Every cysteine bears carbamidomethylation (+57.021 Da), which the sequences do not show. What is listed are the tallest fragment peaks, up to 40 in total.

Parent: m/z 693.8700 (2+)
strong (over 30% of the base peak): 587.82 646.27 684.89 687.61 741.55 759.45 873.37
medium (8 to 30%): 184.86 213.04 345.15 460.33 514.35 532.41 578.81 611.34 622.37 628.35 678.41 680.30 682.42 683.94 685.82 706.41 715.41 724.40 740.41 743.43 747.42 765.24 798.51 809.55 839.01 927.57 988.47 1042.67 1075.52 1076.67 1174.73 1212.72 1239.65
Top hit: VLVSDNLGEDGIR
Probability: 99%
Formula: C58H99N17O22
Monoisotopic mass: 1385.7151 Da
Matched intensity: 67%
Backbone bonds with an ion: 10 of 12
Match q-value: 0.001
Matched peaks:
587.82: y11++
646.27: y6
684.89: precursor-H2O++
873.37: y8
741.55: b7
759.45: y7
724.40: b7-NH3
628.35: b6
213.04: b2
1075.52: y10
345.15: y3
988.47: y9
1042.67: b10
1174.73: y11
460.33: y4
1212.72: b12
514.35: b5
1076.67: y10 isotope
927.57: b9
611.34: b6-NH3
798.51: b8

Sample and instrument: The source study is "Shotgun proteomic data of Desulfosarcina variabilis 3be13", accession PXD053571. Sample organism: Desulfosarcina variabilis str. Montpellier. Peptides were generated by digestion with trypsin. Instrument = Bruker Daltonics amaZon series. Fragment tolerance: 0.5 m/z.